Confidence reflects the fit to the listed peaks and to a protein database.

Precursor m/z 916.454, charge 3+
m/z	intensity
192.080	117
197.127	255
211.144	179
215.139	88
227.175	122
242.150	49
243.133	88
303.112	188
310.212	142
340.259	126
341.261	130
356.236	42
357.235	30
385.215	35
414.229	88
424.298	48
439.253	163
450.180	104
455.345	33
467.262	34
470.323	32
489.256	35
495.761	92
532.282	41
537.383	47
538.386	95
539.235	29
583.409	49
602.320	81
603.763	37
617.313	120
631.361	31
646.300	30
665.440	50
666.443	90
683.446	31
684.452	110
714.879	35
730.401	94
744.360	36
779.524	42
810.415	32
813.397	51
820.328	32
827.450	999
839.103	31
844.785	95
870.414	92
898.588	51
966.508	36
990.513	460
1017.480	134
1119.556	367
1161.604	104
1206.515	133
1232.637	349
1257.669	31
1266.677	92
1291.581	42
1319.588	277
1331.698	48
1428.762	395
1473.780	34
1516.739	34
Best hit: C[Propionamide]QFGPTDKEEIPVLEYPLQQWR [75%]; none of these [25%]
Fragment assignments:
192.080	117	?
197.127	255	internal-PV
211.144	179	internal-IP
215.139	88	internal-EI-CO
227.175	122	?
242.150	49	internal-LQ
243.133	88	internal-EI
303.112	188	b2
310.212	142	internal-IPV
340.259	126	?
341.261	130	?
356.236	42	?
357.235	30	?
385.215	35	?
414.229	88	y6++
424.298	48	?
439.253	163	internal-EIPV
450.180	104	b3
455.345	33	?
467.262	34	internal-PLQQ
470.323	32	?
489.256	35	y3
495.761	92	y7++
532.282	41	?
537.383	47	?
538.386	95	?
539.235	29	b9++
583.409	49	?
602.320	81	internal-PVLEY
603.763	37	b10++
617.313	120	y4
631.361	31	?
646.300	30	?
665.440	50	?
666.443	90	?
683.446	31	?
684.452	110	?
714.879	35	y11++
730.401	94	y5
744.360	36	?
779.524	42	?
810.415	32	y6-NH3
813.397	51	?
820.328	32	b7
827.450	999	y6
839.103	31	?
844.785	95	?
870.414	92	b15-H2O++
898.588	51	?
966.508	36	?
990.513	460	y7
1017.480	134	?
1119.556	367	y8
1161.604	104	?
1206.515	133	b10
1232.637	349	y9
1257.669	31	?
1266.677	92	?
1291.581	42	?
1319.588	277	b11
1331.698	48	y10
1428.762	395	y11
1473.780	34	?
1516.739	34	?

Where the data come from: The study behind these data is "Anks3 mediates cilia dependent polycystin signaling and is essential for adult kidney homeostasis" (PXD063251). The sample was sourced from Mus musculus. Sample conditions: strain: Pkd1 flox/flox; Pax8rtTA; TetOCre; material: primary kidney cell culture; extract: anti-Anks3 immunoprecipitate, 75 kDa gel band. Protease used: trypsin. The instrument used was Q Exactive Plus.